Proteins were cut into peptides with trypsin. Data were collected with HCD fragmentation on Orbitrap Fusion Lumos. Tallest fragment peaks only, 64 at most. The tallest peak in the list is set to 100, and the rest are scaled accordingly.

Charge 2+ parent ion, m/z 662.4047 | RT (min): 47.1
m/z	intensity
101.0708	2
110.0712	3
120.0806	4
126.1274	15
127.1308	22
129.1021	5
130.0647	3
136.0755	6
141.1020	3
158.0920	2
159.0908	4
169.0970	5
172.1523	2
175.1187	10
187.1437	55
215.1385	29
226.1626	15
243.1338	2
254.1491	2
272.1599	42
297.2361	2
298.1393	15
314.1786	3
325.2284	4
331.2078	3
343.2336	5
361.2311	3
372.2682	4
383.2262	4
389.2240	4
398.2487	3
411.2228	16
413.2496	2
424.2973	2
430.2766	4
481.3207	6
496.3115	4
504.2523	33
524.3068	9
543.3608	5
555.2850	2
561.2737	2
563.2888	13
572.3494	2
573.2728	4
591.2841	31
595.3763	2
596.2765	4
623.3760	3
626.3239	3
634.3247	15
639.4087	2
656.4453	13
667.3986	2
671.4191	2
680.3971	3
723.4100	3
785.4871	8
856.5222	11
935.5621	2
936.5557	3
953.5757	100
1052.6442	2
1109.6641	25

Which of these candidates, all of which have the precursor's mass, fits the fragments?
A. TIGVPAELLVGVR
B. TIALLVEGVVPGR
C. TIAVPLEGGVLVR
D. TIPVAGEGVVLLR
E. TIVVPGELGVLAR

A = TIGVPAELLVGVR.

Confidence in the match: very strong, 99%
Fragment assignments: 141.1020 int(PA-CO), 158.0920 y1-NH3, 169.0970 int(PA), 175.1187 y1, 187.1437 a2, 215.1385 b2, 243.1338 int(EL), 254.1491 b3-H2O, 272.1599 b3, 298.1393 int(PAE), 314.1786 y3-NH3, 331.2078 y3, 411.2228 int(PAEL), 413.2496 y4-NH3, 430.2766 y4, 524.3068 int(PAELL), 543.3608 y5, 623.3760 int(PAELLV), 656.4453 y6, 785.4871 y7, 856.5222 y8, 935.5621 y9-H2O, 936.5557 y9-NH3, 953.5757 y9, 1052.6442 y10, 1109.6641 y11